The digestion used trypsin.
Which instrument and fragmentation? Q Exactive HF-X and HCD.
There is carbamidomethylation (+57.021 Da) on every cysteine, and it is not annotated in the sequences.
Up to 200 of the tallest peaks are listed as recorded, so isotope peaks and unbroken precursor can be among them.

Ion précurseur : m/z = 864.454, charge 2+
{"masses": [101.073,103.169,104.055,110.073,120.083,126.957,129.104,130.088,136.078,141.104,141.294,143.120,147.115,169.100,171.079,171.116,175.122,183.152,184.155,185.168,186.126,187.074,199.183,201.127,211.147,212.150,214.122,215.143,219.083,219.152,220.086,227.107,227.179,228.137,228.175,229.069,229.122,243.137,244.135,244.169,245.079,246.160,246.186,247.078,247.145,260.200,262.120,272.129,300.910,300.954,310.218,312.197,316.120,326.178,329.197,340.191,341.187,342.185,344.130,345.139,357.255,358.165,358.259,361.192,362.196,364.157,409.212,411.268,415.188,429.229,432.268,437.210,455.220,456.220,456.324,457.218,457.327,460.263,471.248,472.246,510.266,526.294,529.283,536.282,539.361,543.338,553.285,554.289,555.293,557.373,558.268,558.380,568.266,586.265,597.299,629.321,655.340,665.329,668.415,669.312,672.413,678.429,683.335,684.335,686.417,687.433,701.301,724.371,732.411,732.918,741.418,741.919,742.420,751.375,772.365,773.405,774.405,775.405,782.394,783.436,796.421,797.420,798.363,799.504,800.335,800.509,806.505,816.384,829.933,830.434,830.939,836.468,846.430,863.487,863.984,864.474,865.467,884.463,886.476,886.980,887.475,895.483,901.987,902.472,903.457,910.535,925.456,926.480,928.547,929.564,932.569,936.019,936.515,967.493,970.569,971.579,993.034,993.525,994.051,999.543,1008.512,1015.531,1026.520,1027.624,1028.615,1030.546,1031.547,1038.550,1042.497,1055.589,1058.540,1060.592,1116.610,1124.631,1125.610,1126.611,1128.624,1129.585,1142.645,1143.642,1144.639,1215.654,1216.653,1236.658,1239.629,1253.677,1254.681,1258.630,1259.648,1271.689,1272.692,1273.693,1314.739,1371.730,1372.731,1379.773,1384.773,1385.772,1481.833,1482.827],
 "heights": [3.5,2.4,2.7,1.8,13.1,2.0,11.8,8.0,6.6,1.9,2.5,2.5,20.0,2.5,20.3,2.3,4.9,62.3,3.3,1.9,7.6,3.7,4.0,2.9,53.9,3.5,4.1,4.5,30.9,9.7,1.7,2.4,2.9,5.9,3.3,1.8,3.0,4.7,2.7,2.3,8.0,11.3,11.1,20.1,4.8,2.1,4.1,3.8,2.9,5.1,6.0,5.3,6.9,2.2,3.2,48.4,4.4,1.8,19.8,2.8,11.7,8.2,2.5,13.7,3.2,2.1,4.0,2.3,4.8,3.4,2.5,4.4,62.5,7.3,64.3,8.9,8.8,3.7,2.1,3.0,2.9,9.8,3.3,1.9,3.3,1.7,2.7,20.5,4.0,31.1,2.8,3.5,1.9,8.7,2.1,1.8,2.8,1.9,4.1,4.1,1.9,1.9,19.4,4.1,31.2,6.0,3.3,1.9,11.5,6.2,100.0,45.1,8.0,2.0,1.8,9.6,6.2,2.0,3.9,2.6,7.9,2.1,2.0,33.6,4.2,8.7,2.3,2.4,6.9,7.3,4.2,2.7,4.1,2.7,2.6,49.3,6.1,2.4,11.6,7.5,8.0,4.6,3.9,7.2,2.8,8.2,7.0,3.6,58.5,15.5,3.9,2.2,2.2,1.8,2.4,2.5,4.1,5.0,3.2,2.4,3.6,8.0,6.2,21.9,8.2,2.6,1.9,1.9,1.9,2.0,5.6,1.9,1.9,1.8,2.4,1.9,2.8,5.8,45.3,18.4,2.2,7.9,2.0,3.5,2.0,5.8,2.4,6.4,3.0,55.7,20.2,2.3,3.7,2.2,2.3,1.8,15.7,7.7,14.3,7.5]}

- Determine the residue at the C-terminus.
  Lysine, written K.

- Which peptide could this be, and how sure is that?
  DMPLEDVEIETPLVK
ID confidence: near certain

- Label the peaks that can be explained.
  741.42 -> y13^2+, 456.32 -> y4, 455.22 -> int(PLED), 183.15 -> int(PL-CO), 928.55 -> y8, 1271.69 -> y11, 211.15 -> int(PL), 340.19 -> int(PLE), 1142.65 -> y10, 741.92 -> y13^2+ 13C, 799.50 -> y7, 686.42 -> y6, 557.37 -> y5, 219.08 -> a2, 1027.62 -> y9, 554.29 -> int(PLEDV), 1272.69 -> y11 13C, 247.08 -> b2, 147.12 -> y1, 344.13 -> b3, 683.34 -> int(PLEDVE), 1143.64 -> y10 13C, 1384.77 -> y12, 1481.83 -> y13, 129.10 -> y1-H2O, 732.41 -> y13-H2O^2+, 246.19 -> y2, 457.22 -> b4, 457.33 -> y4 13C, 586.27 -> b5, 800.51 -> y7 13C, 358.17 -> int(LED), 910.54 -> y8-H2O, 742.42 -> y13^2+ 13C2, 130.09 -> y1-NH3, 245.08 -> int(ED), 1385.77 -> y12 13C, 1482.83 -> y13 13C, 456.22 -> int(PLED) 13C, 732.92 -> y13-H2O^2+ 13C, 310.22 -> int(PLV), 1253.68 -> y11-H2O, 312.20 -> int(TPL), 243.14 -> int(LE), 215.14 -> int(LE-CO), 684.34 -> int(PLEDVE) 13C, 555.29 -> int(PLEDV) 13C, 212.15 -> int(PL) 13C, 558.38 -> y5 13C, 184.16 -> int(PL-CO) 13C, 228.18 -> y2-H2O, 539.36 -> y5-H2O, 229.12 -> int(VE), 201.13 -> int(VE-CO), 558.27 -> a5, 104.06 -> Imm-M, 1254.68 -> y11-H2O 13C, 1125.61 -> y10-NH3, 411.27 -> int(TPLV), 1273.69 -> y11 13C2, 1144.64 -> y10 13C2, 471.25 -> int(VEIE), 1042.50 -> b9, 1126.61 -> y10-NH3 13C, 1124.63 -> y10-H2O, 229.07 -> b2-H2O, 220.09 -> a2 13C

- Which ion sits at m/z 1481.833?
  m/z 1481.833 corresponds to y13, i.e. the last 13 residues (PLEDVEIETPLVK), charge 1+.

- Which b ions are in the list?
  b2, b3, b4, b5 and b9.

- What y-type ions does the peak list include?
  y1, y2, y4, y5, y6, y7, y8, y9, y10, y11, y12 and y13.